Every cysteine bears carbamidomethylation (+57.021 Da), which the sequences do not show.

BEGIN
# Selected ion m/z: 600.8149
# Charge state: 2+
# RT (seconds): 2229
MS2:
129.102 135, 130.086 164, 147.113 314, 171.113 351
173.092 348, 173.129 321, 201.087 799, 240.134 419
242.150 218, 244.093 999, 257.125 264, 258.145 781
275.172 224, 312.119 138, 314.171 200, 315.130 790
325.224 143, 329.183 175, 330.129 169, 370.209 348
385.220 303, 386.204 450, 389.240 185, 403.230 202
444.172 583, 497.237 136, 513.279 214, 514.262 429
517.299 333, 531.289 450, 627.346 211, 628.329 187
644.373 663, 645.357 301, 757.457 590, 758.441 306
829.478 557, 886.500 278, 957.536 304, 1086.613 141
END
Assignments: {"129.102": "y1-H2O", "130.086": "y1-NH3", "147.113": "y1", "173.092": "internal EA-CO", "201.087": "internal EA", "242.150": "internal LQ", "244.093": "b2", "257.125": "internal QQ", "258.145": "y2-NH3", "275.172": "y2", "312.119": "internal EAE-H2O", "314.171": "internal AEL", "315.130": "b3", "330.129": "internal EAE", "370.209": "internal LQQ", "385.220": "y3-H2O", "386.204": "y3-NH3", "403.230": "y3", "444.172": "b4", "513.279": "y4-H2O", "514.262": "y4-NH3", "531.289": "y4", "627.346": "y5-NH3", "644.373": "y5", "757.457": "y6", "886.500": "y7", "957.536": "y8"}
Candidate sequences:
1) [Carbamyl]-AEAELLQQQK [99%]
Modified residues: carbamylation on the N-terminus
Formula: C50H85N15O19
Calculated mass: 1199.6146 Da
Error: +0.5 ppm
Bonds covered: 8 of 9
Species: Homo sapiens
Precursor neutral mass: 1199.615 Da

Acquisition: The origin of the sample is Homo sapiens. Sample details: clinical group: histologically normal; time: adult; material: monocytes; extract: basic reversed-phase peptide fractionation; method: basic reversed-phase fractionation, LTQ Orbitrap Elite; fraction: 15. Digestion enzyme: trypsin. The peptide ions were fragmented by HCD.